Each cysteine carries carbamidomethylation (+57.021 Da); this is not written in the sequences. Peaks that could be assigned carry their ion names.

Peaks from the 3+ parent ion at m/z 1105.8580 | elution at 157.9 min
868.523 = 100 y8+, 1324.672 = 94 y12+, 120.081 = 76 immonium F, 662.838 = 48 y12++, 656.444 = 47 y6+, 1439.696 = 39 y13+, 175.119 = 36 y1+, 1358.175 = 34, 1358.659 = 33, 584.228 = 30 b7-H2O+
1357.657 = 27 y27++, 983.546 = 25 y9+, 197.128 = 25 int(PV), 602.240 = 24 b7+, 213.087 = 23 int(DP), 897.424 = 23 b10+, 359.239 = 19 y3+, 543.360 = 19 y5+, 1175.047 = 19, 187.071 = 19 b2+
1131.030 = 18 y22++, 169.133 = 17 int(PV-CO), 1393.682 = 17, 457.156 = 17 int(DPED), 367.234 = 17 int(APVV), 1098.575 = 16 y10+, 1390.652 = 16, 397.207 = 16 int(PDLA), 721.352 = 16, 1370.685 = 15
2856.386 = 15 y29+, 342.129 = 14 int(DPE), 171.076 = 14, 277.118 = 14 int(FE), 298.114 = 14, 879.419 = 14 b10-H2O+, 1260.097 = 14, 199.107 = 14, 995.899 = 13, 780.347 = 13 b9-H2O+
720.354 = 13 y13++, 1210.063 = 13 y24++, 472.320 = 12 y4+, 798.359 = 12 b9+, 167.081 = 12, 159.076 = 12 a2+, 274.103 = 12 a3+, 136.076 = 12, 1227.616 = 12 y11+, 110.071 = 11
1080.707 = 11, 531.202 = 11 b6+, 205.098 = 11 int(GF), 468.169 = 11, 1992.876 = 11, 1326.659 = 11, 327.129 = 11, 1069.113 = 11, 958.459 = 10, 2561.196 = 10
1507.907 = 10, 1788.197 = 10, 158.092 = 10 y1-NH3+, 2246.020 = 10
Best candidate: GEDGTAAPVVASGGGGFEFGIDPEDDPDLALALR
Match confidence: confident, 99%
Other candidates: none
Modifications: none
Theoretical neutral mass: 3314.5579 Da
Observed mass: 3314.552 Da

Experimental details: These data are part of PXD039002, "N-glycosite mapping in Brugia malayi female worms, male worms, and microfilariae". Taxon: Brugia malayi. Sample details: material: whole worms; time: adult male; treatment: PNGase F deglycosylation in 18O water; extract: total tryptic peptides (no enrichment). Digested with trypsin. Spectra were acquired on Q Exactive.